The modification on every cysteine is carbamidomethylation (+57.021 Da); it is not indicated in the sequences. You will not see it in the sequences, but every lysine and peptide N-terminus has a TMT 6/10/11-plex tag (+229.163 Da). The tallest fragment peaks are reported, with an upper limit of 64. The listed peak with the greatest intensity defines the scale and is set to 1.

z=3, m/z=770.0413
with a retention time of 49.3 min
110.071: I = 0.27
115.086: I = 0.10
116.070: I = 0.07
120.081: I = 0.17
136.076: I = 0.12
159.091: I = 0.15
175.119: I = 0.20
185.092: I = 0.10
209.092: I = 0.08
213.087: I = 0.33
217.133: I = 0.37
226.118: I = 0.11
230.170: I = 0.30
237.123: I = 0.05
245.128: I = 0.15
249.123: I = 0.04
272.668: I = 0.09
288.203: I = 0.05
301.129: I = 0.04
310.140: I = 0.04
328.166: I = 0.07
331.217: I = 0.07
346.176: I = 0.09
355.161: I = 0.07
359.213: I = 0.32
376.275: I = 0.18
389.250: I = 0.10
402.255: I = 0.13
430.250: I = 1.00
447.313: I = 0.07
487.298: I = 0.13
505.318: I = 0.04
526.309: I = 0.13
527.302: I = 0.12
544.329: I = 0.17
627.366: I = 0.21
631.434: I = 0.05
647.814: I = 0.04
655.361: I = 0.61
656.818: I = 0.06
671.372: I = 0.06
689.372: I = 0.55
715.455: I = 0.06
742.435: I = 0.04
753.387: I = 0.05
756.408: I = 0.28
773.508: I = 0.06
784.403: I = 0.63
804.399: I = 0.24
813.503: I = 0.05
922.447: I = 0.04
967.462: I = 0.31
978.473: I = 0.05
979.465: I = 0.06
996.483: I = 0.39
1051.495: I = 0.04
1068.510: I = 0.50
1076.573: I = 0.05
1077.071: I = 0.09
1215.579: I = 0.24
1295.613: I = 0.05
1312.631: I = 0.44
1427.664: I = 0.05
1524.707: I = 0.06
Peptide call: EAPQEPDPFTYDYHTLR [99%]
Modified residues: only the fixed ones | Calculated mass: 2307.1011 Da | Matched intensity: 84% | Bonds covered: 16 of 16 | Termini: one end was not made by the enzyme
Peak assignments:
ion	m/z
immonium H	110.071
immonium F	120.081
immonium Y	136.076
y1+	175.119
internal-PD-CO	185.092
internal-PD	213.087
internal-PF-CO	217.133
internal-PQ	226.118
intact tag	230.170
internal-PF	245.128
internal-FT	249.123
y2+	288.203
internal-YH	301.129
internal-PDP	310.140
internal-PFT-H2O	328.166
a1+	331.217
internal-PFT	346.176
internal-PQE	355.161
b1+	359.213
y3+	389.250
a2+	402.255
b2+	430.250
y4+	526.309
b3+	527.302
a4+	627.366
y10-H2O++	647.814
b4+	655.361
y10++	656.818
y5+	689.372
a5+	756.408
b5+	784.403
y6+	804.399
y7+	967.462
b7-H2O+	978.473
b7-NH3+	979.465
b7+	996.483
y8+	1068.510
y9+	1215.579
y10-NH3+	1295.613
y10+	1312.631
y11+	1427.664
y12+	1524.707

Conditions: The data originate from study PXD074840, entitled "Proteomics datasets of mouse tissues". Sampled organism(s): Mus musculus. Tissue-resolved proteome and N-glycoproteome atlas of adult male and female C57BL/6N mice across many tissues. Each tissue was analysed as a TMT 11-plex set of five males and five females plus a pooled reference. Tissue lysis in RIPA, acetone precipitation, trypsin digestion, TMT11plex labelling, ZIC-HILIC glycopeptide enrichment; Vanquish Neo nanoLC, Orbitrap Exploris 240, DDA stepped HCD. Conditions of this sample: strain: C57BL/6N; sex: male and female mixed in TMT set. Protease for the digest: trypsin. Instrument used: Orbitrap Exploris 240. Fragmentation used: HCD.